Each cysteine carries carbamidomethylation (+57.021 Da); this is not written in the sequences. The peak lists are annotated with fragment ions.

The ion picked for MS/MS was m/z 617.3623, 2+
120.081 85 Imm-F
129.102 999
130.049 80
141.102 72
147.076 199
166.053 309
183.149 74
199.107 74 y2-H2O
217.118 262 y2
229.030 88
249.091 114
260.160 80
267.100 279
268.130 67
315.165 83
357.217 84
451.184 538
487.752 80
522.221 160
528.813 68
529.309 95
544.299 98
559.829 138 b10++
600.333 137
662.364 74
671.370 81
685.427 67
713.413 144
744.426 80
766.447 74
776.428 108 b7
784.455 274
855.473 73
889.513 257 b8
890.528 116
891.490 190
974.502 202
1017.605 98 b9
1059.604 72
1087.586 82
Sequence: KVFTVSNIKTP
Est. probability: 90%
Chemical formula: C57H96N14O16
Calculated mass: 1232.7129 Da
Error: -2.3 ppm
Matched intensity: 16%
Protein: Synaptic vesicle glycoprotein 2B (SV2B, Q7L1I2)
Protein positions: 333-343
Protein's organism: Homo sapiens
Precursor neutral mass: 1232.710 Da
Stretches of unproven order: K1-N7

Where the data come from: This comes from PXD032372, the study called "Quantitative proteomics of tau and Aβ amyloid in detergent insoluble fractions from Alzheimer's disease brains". Derived from Homo sapiens. Recorded for this sample: material: frontal cortex; clinical group: Alzheimer's disease. Proteins were digested with Lys-N. Acquisition details: instrument Orbitrap Eclipse, fragmentation HCD.